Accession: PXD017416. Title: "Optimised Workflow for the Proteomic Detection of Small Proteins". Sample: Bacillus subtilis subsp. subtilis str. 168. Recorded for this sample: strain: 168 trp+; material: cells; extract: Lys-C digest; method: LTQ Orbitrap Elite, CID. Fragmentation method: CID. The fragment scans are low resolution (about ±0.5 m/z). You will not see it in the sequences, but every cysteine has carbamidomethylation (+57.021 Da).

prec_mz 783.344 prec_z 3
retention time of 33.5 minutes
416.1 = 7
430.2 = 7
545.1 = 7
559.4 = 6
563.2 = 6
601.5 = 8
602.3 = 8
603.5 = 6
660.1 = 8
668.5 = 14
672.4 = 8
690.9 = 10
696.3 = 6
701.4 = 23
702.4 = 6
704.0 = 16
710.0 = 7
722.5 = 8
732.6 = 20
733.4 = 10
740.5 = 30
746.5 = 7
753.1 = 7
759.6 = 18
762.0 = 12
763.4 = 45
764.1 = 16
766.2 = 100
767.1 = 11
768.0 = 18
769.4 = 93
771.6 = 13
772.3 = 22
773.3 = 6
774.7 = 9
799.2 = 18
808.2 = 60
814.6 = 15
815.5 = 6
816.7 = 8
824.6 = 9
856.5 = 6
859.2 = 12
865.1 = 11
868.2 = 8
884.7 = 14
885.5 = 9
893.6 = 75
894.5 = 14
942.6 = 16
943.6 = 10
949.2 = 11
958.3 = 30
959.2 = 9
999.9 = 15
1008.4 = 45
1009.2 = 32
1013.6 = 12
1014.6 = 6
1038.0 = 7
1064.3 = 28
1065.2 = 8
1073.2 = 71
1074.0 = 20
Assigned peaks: 701.4 y(7) | 814.6 y(8) | 942.6 y(10) | 1013.6 y(11) | 690.9 y(14)++ | 808.2 y(16)++ | 865.1 y(17)++ | 893.6 y(18)++ | 958.3 y(19)++ | 1008.4 y(20)++ | 563.2 b(4) | 668.5 b(11)++ | 704.0 b(12)++ | 732.6 b(13)++ | 768.0 b(14)++ | 824.6 b(15)++ | 868.2 b(16)++ | 602.3 b(5)-H2O | 1073.2 y(21)++ or b(20)++ | 702.4 y(7) iso1 | 815.5 y(8) iso1 | 943.6 y(10) iso1 | 1014.6 y(11) iso1
Peptide call: [+43.0058]-CETEGNPHTHEAGALSMAHAGK
P(correct): 70%